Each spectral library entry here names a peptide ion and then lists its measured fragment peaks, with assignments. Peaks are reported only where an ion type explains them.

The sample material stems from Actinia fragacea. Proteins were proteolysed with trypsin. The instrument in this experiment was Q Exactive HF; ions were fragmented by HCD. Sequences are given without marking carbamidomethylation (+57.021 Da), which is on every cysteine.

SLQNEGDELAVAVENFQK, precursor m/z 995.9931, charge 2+
(101.072) 0.600 immonium Q
(120.081) 0.248 immonium F
(129.102) 0.231 y1-H2O
(130.087) 0.121 y1-NH3
(147.113) 0.246 y1
(173.129) 0.771 a2
(201.124) 0.394 b2
(216.098) 0.128 internal NE-CO
(226.082) 0.192 internal NE-H2O
(243.109) 0.365 internal QN
(244.093) 0.354 internal NE
(258.145) 0.207 y2-NH3
(275.172) 0.163 y2
(329.182) 0.226 b3
(343.162) 0.112 internal VEN
(422.241) 0.157 y3
(443.223) 0.154 b4
(536.282) 0.515 y4
(555.240) 0.109 b5-NH3
(572.266) 0.269 b5
(648.299) 0.122 y5-NH3
(665.325) 0.452 y5
(744.308) 0.094 b7
(764.393) 0.427 y6
(835.432) 1.000 y7
(856.340) 0.115 b8-NH3
(886.923) 0.123 y16-H2O 2+
(934.502) 0.530 y8
(1005.536) 0.717 y9
(1118.616) 0.276 y10
(1247.664) 0.152 y11
(1248.664) 0.158 y11 isotope
(1362.681) 0.261 y12
(1419.713) 0.457 y13
(1548.744) 0.227 y14
(1662.794) 0.169 y15
Assignment confidence: 0.99

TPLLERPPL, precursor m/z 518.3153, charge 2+
(102.056) 0.084 immonium E
(171.113) 0.354 a2
(199.108) 0.232 b2
(211.144) 0.273 y2-H2O
(229.155) 0.060 y2
(294.181) 0.062 b3-H2O
(312.193) 0.191 b3
(324.229) 0.052 internal PLL
(326.208) 0.166 y3
(399.236) 0.085 internal LER
(467.790) 0.309 y8 2+
(482.310) 0.105 y4
(512.320) 0.079 internal LLER
(611.351) 0.492 y5
(724.435) 1.000 y6
(837.519) 0.705 y7
(934.572) 0.107 y8
Assignment confidence: 0.99